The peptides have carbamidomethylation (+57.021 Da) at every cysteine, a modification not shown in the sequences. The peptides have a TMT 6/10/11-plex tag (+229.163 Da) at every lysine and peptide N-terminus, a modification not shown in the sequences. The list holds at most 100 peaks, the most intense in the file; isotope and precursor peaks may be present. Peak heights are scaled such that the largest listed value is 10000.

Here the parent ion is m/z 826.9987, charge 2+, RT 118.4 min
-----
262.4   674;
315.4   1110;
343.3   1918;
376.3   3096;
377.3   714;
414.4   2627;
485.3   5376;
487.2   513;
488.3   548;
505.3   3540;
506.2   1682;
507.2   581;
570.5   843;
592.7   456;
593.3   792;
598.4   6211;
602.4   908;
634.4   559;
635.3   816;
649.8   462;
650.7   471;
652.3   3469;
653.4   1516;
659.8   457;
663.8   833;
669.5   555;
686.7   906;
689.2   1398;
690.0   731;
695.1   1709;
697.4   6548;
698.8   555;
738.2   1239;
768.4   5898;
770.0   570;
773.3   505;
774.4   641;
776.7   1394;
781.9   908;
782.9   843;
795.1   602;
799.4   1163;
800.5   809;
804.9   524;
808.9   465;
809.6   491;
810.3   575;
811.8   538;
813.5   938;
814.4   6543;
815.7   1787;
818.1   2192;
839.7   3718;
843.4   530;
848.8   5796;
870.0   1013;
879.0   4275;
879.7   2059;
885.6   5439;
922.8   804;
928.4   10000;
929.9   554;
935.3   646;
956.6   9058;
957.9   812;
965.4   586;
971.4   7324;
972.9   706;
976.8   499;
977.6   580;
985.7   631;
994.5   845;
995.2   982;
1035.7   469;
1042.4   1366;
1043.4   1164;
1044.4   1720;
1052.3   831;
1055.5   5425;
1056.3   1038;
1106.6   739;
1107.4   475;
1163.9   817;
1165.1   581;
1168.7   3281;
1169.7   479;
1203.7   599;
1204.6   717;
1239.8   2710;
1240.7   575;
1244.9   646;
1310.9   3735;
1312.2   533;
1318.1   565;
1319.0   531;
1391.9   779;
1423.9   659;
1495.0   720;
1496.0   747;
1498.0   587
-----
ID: LAALVAAPVQVESR
Certainty: 99%
Modifications: only the fixed ones; Molecular formula: C71[13C]4H130N19[15N]O21; Monoisotopic mass: 1651.9824 Da; Bonds covered: 10 of 13; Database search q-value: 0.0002; Taxon: Paratrimastix pyriformis; Observed mass: 1651.983 Da; Order not fixed by the main ion series: P8-V9, V11-E12, S13-R14
Fragment assignments: 262.4 -> y2+; 814.4 -> y7+; 885.6 -> y8+; 956.6 -> y9+; 1055.5 -> y10+; 1168.7 -> y11+; 1239.8 -> y12+; 1310.9 -> y13+; 343.3 -> b1+; 414.4 -> b2+; 485.3 -> b3+; 598.4 -> b4+; 697.4 -> b5+; 768.4 -> b6+; 839.7 -> b7+; 1035.7 -> b9+; 1163.9 -> b10+; 1391.9 -> b12+; 1244.9 -> b11-H2O+; 315.4 -> a1+; 570.5 -> a4+; 669.5 -> a5+; 818.1 -> prec-H2O++; 1165.1 -> b10+ 13C; 1169.7 -> y11+ 13C; 1240.7 -> y12+ 13C

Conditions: Species: Paratrimastix pyriformis. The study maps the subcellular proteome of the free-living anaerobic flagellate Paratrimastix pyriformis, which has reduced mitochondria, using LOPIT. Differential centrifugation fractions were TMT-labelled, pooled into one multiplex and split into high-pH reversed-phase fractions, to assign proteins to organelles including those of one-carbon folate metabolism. Sample conditions: material: cells; tmt channels: differential centrifugation subcellular fractions (LOPIT). The digest was prepared with trypsin. Which instrument and fragmentation? Orbitrap Fusion and CID. Fragment m/z values are accurate only to about 0.5.